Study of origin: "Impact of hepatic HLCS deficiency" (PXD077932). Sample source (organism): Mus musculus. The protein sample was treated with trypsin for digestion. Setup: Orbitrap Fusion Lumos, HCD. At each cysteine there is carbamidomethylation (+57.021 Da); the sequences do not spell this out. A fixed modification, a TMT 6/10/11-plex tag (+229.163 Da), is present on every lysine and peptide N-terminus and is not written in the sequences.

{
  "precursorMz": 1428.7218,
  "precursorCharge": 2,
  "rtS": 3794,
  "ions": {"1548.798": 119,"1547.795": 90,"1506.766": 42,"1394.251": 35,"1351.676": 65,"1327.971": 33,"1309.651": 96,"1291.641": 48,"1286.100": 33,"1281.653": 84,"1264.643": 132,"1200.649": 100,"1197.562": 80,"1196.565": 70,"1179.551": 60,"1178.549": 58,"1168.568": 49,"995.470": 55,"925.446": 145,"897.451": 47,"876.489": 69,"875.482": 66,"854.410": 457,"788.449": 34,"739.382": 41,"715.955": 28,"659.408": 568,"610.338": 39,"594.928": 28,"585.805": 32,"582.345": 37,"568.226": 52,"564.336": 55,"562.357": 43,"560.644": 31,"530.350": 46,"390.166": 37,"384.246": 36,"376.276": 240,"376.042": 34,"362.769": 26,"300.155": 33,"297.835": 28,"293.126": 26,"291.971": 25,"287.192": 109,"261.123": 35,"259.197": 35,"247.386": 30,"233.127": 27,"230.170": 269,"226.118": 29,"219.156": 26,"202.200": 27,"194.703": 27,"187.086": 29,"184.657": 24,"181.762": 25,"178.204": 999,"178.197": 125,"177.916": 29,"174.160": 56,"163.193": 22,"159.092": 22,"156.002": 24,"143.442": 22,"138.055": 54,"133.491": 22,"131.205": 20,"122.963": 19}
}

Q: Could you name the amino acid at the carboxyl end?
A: K = lysine.

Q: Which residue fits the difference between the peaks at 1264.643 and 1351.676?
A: A residue mass of 87.032, that of serine (S), matches the observed gap of 87.033.

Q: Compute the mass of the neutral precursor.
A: That works out to 2855.429 Da: (m/z − 1.00728) × 2.

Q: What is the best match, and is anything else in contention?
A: GPPEEDAPSSLPVSPYESEPWK
Match confidence: 99%

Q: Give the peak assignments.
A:
imm(W) 159.092
cleaved tag 230.170
PY-CO internal 233.127
a1 259.197
PY internal 261.123
b1 287.192
y1 376.276
b2 384.246
PYE internal 390.166
y2 562.357
PPEED internal 568.226
a4 582.345
b4 610.338
y3 659.408
b5 739.382
y4 788.449
b6 854.410
y5 875.482
y5 isotope 876.489
a7 897.451
b7 925.446
a10 1168.568
b10-H2O 1178.549
b10-H2O isotope 1179.551
b10 1196.565
b10 isotope 1197.562
y8 1264.643
a11 1281.653
b11-H2O 1291.641
b11 1309.651
y9 1351.676
y11 1547.795
y11 isotope 1548.798

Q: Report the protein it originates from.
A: Small ribosomal subunit protein mS40 (Mrps18b, Q99N84), residues 34 to 55.

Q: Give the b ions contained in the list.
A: b1, b2, b4, b5, b6, b7, b10 and b11.